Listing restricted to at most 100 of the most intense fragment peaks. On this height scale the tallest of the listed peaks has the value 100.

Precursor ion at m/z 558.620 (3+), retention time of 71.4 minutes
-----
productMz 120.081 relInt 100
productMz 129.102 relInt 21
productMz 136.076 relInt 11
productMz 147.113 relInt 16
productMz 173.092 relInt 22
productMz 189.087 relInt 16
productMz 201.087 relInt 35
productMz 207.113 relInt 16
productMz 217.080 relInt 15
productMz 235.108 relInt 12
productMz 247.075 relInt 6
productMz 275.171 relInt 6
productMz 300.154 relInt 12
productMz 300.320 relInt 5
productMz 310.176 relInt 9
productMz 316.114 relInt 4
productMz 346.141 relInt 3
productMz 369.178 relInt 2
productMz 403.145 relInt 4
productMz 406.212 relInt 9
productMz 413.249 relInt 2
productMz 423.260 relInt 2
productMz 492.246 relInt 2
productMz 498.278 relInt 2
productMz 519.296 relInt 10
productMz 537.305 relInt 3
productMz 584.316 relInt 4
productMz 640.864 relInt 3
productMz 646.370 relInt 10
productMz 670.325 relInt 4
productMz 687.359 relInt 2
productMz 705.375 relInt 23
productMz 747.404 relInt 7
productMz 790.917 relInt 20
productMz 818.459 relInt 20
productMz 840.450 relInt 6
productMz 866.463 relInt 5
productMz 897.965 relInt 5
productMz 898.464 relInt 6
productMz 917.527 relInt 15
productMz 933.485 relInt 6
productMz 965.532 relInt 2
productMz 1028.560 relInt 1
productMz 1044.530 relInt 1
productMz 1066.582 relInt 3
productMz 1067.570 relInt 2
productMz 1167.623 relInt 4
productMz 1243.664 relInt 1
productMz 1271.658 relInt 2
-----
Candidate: MDFLTTVKEYAVEK
Assignment confidence: secure, 99%
PTMs: none
Theoretical neutral mass: 1672.8382 Da
Share of listed intensity explained: 35%
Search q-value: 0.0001
From protein: Serine-protein kinase ATM (Atm, Q62388)
Location: 659-672
Taxon: Mus musculus
Neutral mass: 1672.838 Da
Matched peaks: 147.11 y1, 866.46 y7, 965.53 y8, 1066.58 y9, 1167.62 y10, 584.32 y10²⁺, 640.86 y11²⁺, 247.08 b2, 129.10 y1-H2O, 492.25 int(KEYA), 120.08 immonium F, 136.08 immonium Y
Apparently also in the isolation window: AEVLWLMGAK, charge 2, m/z 559.31; its peaks: 201.09 b2, 275.17 y3, 300.15 b3, 406.21 y4, 519.30 y5, 705.38 y6, 818.46 y7, 917.53 y8

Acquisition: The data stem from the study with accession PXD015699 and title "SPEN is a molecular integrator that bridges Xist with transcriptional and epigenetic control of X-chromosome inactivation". The biological source of the sample is Mus musculus. The sample: material: nuclear extract; extract: GFP-trap immunoprecipitate. Proteins were proteolysed with trypsin. Mass spectrometer: Q Exactive HF-X. Fragmentation method: HCD.